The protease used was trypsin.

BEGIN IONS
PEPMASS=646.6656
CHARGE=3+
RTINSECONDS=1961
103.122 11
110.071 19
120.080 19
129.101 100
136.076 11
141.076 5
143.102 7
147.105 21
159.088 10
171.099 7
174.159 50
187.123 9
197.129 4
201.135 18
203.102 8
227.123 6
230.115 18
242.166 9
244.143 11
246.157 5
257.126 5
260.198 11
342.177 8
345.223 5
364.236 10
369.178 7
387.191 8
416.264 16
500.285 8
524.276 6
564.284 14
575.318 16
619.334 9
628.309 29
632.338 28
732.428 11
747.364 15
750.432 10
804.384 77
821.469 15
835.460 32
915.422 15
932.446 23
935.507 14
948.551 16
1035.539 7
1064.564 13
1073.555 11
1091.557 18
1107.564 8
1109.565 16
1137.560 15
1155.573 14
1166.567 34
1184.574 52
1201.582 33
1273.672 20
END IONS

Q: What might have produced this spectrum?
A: LLHWSIANAQGDSEAVAR (confidence 0.99)

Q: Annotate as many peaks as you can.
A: 110.071 -> Imm-H, 246.157 -> y2, 257.126 -> internal ANA, 345.223 -> y3, 364.236 -> b3, 387.191 -> internal SEAV, 416.264 -> y4, 619.334 -> b5-H2O, 632.338 -> y6, 732.428 -> b6-H2O, 747.364 -> y7, 750.432 -> b6, 804.384 -> y8, 821.469 -> b7, 915.422 -> y9-NH3, 932.446 -> y9, 935.507 -> b8

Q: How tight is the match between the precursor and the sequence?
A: Expected m/z 646.6658; deviation -0.3 ppm.